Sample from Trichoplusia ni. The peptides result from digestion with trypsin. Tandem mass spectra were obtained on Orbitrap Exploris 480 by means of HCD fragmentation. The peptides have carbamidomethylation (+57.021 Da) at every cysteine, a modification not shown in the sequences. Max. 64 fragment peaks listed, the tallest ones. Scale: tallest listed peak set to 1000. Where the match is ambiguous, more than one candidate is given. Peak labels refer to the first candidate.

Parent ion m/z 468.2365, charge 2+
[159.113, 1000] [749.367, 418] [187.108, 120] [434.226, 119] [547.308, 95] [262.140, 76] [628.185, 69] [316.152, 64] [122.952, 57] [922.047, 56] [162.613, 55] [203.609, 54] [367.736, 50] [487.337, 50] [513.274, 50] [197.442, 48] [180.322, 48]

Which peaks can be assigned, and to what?
159.113 = a_2, 187.108 = b_2, 262.140 = y_2, 316.152 = y_3-NH3, 434.226 = y_4, 547.308 = y_5, 749.367 = y_7

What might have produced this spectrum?
SVSDLTADK
Estimated probability: 0.98

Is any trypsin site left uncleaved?
Count: 0.